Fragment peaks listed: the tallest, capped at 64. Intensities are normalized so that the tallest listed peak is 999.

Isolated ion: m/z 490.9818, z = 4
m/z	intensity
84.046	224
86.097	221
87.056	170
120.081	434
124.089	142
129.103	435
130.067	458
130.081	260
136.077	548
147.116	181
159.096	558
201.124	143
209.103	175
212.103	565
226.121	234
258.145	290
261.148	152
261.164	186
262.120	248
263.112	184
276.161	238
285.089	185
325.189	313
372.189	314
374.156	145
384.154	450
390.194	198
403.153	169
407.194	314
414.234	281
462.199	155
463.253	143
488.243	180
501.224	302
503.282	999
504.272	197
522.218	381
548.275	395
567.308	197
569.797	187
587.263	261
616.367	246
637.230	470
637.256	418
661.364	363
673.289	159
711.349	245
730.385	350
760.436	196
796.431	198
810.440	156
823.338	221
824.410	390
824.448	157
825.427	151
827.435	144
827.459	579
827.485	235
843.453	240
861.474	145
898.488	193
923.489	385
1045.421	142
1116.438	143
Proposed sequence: DATNVGDEGGFAPNILENK
Conf.: very likely, 90%
Not ruled out: n/a
Theoretical neutral mass: 1959.9174 Da
Error: -9.8 ppm
Intensity explained: 36%
Bonds covered: 8 of 18
Protein's organism: Homo sapiens
Residues the ladder does not order: D1-V5, G6-D7, E8-F11, P13-N14, E17-N18
Peaks accounted for:
- 84.05: immonium E-18
- 86.10: immonium L/I
- 87.06: immonium N
- 120.08: immonium F
- 129.10: y1-18
- 147.12: y1
- 262.12: internal GGF
- 325.19: internal PNI
- 372.19: y3-18
- 384.15: b4-18
- 390.19: y3
- 414.23: y7^2+
- 501.22: b5
- 503.28: y4
- 616.37: y5
- 673.29: b7
- 810.44: y7-17
- 827.46: y7
- 898.49: y8
- 1045.42: b11-18
- 1116.44: b12-18

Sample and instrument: The specimen is from Homo sapiens. Sample conditions: strain: 201B7 induced pluripotent stem cell line (passage 32); material: cell lysate tryptic digest. Enzyme: trypsin. MS used: TripleTOF 5600.